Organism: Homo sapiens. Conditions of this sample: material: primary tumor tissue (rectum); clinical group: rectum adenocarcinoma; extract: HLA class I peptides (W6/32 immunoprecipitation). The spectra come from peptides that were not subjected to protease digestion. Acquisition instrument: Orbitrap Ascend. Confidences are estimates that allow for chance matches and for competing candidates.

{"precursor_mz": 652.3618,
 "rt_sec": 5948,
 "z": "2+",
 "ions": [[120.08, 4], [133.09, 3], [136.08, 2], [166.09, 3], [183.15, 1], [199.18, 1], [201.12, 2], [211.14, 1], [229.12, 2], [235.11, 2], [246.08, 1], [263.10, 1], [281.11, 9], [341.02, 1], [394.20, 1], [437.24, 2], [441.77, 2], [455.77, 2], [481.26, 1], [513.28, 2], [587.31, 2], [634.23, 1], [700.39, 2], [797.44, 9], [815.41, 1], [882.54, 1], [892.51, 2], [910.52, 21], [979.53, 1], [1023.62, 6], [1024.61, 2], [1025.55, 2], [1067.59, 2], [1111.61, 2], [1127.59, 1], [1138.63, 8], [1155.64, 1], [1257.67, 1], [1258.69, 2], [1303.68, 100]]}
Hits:
  LPIKESEIIDF, 0.99
Modifications: none | Formula: C61H98N12O19 | Calculated monoisotopic mass: 1302.7071 Da | Cleavages seen: 5 of 10 | Protein: Small ribosomal subunit protein uS5 (RPS2, P15880) | Location: 86-96 | Measured neutral mass: 1302.709 Da | Stretches of unproven order: L1-P2, I3-E7
Annotation:
immonium F	120.08
y1	166.09
a2	183.15
b2	211.14
y2-H2O	263.10
y2	281.11
y3	394.20
b8^2+	455.77
y10-NH3^2+	587.31
b7	797.44
b8-H2O	892.51
b8	910.52
b9	1023.62
b10	1138.63